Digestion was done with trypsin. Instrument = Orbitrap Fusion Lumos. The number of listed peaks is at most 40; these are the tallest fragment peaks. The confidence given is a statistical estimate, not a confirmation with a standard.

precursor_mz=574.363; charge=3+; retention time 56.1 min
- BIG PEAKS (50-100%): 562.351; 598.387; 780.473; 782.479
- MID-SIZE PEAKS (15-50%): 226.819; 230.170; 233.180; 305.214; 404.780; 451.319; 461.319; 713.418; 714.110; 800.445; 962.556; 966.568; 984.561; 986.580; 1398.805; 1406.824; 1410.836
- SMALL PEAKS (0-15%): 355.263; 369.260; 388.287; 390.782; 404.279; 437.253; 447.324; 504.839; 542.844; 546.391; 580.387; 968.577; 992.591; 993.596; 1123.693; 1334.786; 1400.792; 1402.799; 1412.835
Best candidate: [TMTpro]-K[TMTpro]AISN[Deamidated]FK[TMTpro] [99%]
Modifications: a TMTpro tag on the N-terminus, a TMTpro tag on K1, deamidation on N5 and a TMTpro tag on K7
Chemical formula: C61[13C]21H136N12[15N]6O20
Bonds covered: 6 of 6
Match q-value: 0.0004
Protein match: Large ribosomal subunit protein uL5 (rplE, Q6MJ25)
Location: 72-78
Taxon: Bdellovibrio bacteriovorus
Ions assigned:
305.214 → tag ion
369.260 → b1++
404.780 → b2++
451.319 → y1
461.319 → b3++
504.839 → b4++
562.351 → b5++
598.387 → y2
713.418 → y3
800.445 → y4
984.561 → y6
1123.693 → b5